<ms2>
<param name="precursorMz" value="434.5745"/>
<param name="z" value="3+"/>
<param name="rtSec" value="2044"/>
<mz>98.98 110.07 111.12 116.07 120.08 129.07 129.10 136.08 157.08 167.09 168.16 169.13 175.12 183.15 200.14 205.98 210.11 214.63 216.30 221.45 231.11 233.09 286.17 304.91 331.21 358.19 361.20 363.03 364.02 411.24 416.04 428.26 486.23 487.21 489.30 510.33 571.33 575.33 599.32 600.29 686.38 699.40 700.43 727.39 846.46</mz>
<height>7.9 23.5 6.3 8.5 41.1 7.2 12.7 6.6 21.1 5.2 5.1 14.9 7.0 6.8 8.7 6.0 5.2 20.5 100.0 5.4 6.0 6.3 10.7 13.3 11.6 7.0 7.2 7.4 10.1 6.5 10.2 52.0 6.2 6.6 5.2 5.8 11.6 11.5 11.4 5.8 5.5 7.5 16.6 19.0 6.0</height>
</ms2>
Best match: SNRAGLQFPVGR
P(correct): 0.99
Modifications: none; Chemical formula: C56H92N20O16; Calculated mass: 1300.7000 Da; Mass error: +1.3 ppm; Explained intensity: 35%; Cleavages seen: 7 of 11; Order not shown by the fragments: S1-R3, A4-G5, V10-G11
Interpreted peaks: 120.08: imm F; 175.12: y1; 214.63: y4++; 331.21: y3; 358.19: b3; 411.24: y4-NH3; 428.26: y4; 486.23: b5; 571.33: a6; 575.33: y5; 599.32: b6; 727.39: b7

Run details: Sample: Hermetia illucens. The peptides were analyzed without enzymatic digestion. MS instrument: Q Exactive HF-X | fragmentation: HCD.